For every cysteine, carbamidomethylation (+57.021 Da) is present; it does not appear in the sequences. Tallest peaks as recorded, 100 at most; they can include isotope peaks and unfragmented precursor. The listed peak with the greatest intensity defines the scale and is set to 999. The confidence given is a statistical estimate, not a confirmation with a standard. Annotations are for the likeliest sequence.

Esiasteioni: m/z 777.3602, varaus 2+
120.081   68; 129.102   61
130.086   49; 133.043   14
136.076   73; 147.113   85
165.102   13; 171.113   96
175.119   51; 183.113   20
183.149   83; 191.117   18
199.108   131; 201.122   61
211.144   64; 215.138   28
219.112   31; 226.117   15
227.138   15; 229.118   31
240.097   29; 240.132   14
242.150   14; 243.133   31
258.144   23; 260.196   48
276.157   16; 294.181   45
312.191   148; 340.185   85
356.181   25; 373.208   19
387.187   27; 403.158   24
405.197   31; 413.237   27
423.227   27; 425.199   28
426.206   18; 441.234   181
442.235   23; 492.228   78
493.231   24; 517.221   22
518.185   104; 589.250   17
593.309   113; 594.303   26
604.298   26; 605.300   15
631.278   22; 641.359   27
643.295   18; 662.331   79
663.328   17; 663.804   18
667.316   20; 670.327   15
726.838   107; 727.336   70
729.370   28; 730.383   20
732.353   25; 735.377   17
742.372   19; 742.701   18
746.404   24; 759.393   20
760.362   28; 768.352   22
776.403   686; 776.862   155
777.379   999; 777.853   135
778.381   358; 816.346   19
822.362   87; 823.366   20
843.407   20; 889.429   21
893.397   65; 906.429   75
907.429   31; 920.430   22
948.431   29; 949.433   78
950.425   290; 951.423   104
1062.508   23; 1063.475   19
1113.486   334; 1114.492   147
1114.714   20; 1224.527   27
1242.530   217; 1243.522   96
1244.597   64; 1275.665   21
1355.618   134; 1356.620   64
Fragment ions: 1113.486 y10, 950.425 y9, 1242.530 y11, 441.234 b4, 312.191 b3, 1114.492 y10 isotope, 1355.618 y12, 199.108 b2, 726.838 y13 2+, 951.423 y9 isotope, 171.113 a2, 822.362 y7, 147.113 y1, 340.185 internal PLE, 183.149 internal PL-CO, 662.331 y6, 492.228 y4, 136.076 imm Y, 727.336 y13 2+ isotope, 893.397 y8, 1356.620 y12 isotope, 211.144 internal PL, 201.122 internal LS, 129.102 y1-H2O, 130.086 y1-NH3, 294.181 b3-H2O, 243.133 internal LE, 405.197 y3, 215.138 internal LE-CO, 387.187 y3-H2O, 423.227 b4-H2O, 1224.527 y11-H2O, 413.237 a4, 604.298 b5, 732.353 b7, 493.231 y4 isotope, 258.144 y2-H2O, 442.235 b4 isotope, 768.352 precursor-H2O 2+, 823.366 y7 isotope, 183.113 internal LS-H2O, 663.328 y6 isotope, 276.157 y2, 605.300 b5 isotope, 133.043 imm C(cam)
Peptide matches:
1. TPLEYGACGLSEEK | 0.99
Modified residues: only the fixed ones
Elemental formula: C66H104N16O25S
Explained intensity: 46%
Bonds covered: 12 of 13
Protein: Thioredoxin reductase 1, cytoplasmic (TXNRD1, Q16881)
Observed mass: 1552.706 Da

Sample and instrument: Material from Homo sapiens was analysed. Conditions of this sample: run type: fraction series; strain: MHCC97H; material: cells; health: hepatocellular carcinoma; method: Q Exactive, data-dependent LC-MS/MS; fraction: fraction 21. Fragmentation by HCD.